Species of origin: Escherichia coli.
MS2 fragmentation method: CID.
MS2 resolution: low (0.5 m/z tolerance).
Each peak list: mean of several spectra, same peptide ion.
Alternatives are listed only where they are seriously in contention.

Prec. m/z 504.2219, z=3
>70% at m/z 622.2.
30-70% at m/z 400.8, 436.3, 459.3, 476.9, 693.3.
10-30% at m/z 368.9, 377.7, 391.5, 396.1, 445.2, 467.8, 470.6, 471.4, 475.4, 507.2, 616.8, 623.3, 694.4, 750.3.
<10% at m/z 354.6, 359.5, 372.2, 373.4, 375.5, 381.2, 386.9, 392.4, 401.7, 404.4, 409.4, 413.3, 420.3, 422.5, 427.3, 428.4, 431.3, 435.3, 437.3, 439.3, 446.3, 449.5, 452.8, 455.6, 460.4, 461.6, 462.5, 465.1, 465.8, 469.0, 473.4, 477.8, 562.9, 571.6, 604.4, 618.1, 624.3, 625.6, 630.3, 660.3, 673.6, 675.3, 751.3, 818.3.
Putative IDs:
- M[Oxidation]LHDM[Oxidation]TGADSSVSK 0.99
Elemental formula: C59H99N17O25S2
Monoisotopic mass: 1509.6439 Da
Intensity explained: 42%
Order not fixed by the main ion series: M1-L2, H3-M5, S11-K14
Peak annotations: 622.2 y6; 436.3 b8-H2O²⁺; 693.3 y7; 400.8 b7-H2O²⁺; 623.3 y6+i; 445.2 b8²⁺; 750.3 y8; 507.2 y5; 694.4 y7+i; 381.2 b6²⁺; 420.3 y4; 625.6 y12²⁺; 660.3 b5; 818.3 b7; 751.3 y8+i